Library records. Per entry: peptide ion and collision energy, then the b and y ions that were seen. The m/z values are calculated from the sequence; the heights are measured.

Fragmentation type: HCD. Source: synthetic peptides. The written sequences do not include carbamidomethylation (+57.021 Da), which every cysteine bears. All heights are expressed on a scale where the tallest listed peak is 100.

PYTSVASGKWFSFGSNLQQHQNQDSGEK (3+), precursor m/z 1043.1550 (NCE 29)
147.113|1 = y1
261.123|5 = b2
333.177|1 = y3
362.171|6 = b3
420.209|6 = y4
449.203|3 = b4
521.731|1 = y9^2+
535.236|2 = y5
548.271|1 = b5
619.309|3 = b6
663.294|2 = y6
706.332|3 = y12^2+
706.341|3 = b7
777.337|3 = y7
835.380|2 = y15^2+
891.457|1 = b9
905.396|3 = y8
915.446|2 = b17^2+
952.430|3 = y17^2+
1025.964|4 = y18^2+
1043.505|100 = b19^2+
1119.004|4 = y19^2+
1170.513|2 = y10
1183.051|1 = y20^2+
1211.562|4 = y21^2+
1255.078|7 = y22^2+
1290.597|10 = y23^2+
1298.572|2 = y11
1354.628|2 = b24^2+
1383.647|3 = y25^2+
1434.171|5 = y26^2+

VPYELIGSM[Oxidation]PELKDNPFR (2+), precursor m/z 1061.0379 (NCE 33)
175.119|31 = y1
197.128|20 = b2
360.192|10 = b3
419.240|12 = y3
489.234|65 = b4
533.283|64 = y4
602.318|39 = b5
648.310|23 = y5
715.403|10 = b6
776.405|21 = y6
859.456|10 = b8
889.489|24 = y7
1115.584|100 = y9
1262.620|12 = y10
1406.673|52 = y12
1519.757|34 = y13
1632.841|11 = y14

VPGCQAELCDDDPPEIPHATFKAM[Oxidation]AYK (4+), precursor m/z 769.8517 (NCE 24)
147.113|5 = y1
197.128|3 = b2
243.132|2 = y6^3+
414.181|2 = b4
540.613|6 = y14^3+
542.239|4 = b5
572.964|82 = y15^3+
592.300|2 = y10^2+
599.286|2 = y5
611.306|3 = y16^3+
613.276|9 = b6
640.826|14 = y11^2+
697.368|5 = y12^2+
727.381|4 = y6
741.335|5 = y19^3+
742.319|45 = b7
761.890|32 = y13^2+
810.416|59 = y14^2+
855.403|40 = b8
858.943|100 = y15^2+
874.449|5 = y7
916.456|8 = y16^2+
973.969|4 = y17^2+
975.497|5 = y8
1015.434|8 = b9
1031.483|10 = y18^2+
1111.498|3 = y19^2+
1130.460|2 = b10
1280.646|8 = y11
1360.514|20 = b12

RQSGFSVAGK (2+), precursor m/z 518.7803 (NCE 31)
147.113|42 = y1
204.134|100 = y2
275.171|73 = y3
285.167|2 = b2
332.164|9 = b6^2+
372.199|1 = b3
374.240|7 = y4
381.698|4 = b7^2+
417.217|4 = b8^2+
429.220|3 = b4
461.272|6 = y5
576.289|15 = b5
608.340|1 = y6
663.321|58 = b6
665.362|2 = y7
752.394|4 = y8
762.389|82 = b7
833.426|86 = b8
880.452|4 = y9
890.448|52 = b9

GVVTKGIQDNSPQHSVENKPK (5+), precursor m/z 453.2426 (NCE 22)
147.113|2 = y1
157.097|49 = b2
243.655|3 = y4^2+
244.166|6 = y2
256.166|7 = b3
357.213|2 = b4
372.261|3 = y3
388.544|13 = y10^3+
417.554|7 = y11^3+
455.569|6 = y12^3+
469.756|6 = y8^2+
493.911|9 = y13^3+
533.786|3 = y9^2+
536.597|12 = y14^3+
574.292|3 = y15^3+
582.312|95 = y10^2+
593.299|6 = y16^3+
615.346|5 = y5
625.828|36 = y11^2+
635.997|41 = y17^3+
669.680|100 = y18^3+
673.680|5 = b19^3+
682.849|23 = y12^2+
714.414|4 = y6
740.363|31 = y13^2+
801.446|4 = y7
804.392|3 = y14^2+
889.445|3 = y16^2+
938.505|2 = y8

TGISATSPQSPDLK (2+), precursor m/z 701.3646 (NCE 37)
147.113|14 = y1
159.076|37 = b2
260.197|54 = y2
272.160|17 = b3
359.193|9 = b4
375.224|8 = y3
392.714|8 = y7^2+
430.230|3 = b5
436.230|1 = y8^2+
472.277|100 = y4
531.277|1 = b6
559.309|54 = y5
618.309|1 = b7
687.367|5 = y6
784.420|83 = y7
871.452|30 = y8
972.500|27 = y9
1043.537|13 = y10
1130.569|27 = y11
1243.653|1 = y12

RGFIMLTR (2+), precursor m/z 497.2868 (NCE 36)
175.119|100 = y1
214.130|2 = b2
276.167|13 = y2
361.198|8 = b3
389.251|4 = y3
410.231|2 = b7^2+
474.282|39 = b4
520.291|23 = y4
605.323|73 = b5
633.375|16 = y5
718.407|37 = b6
780.444|25 = y6
819.455|20 = b7
837.465|64 = y7

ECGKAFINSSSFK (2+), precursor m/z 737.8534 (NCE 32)
147.113|27 = y1
290.081|27 = b2
294.181|24 = y2
347.102|5 = b3
381.213|19 = y3
468.245|14 = y4
475.197|3 = b4
546.234|15 = b5
555.277|21 = y5
564.806|9 = y10^2+
593.317|13 = y11^2+
669.320|45 = y6
673.332|29 = y12^2+
693.302|8 = b6
782.404|37 = y7
806.387|5 = b7
929.473|72 = y8
1000.510|100 = y9
1128.605|7 = y10
1185.626|38 = y11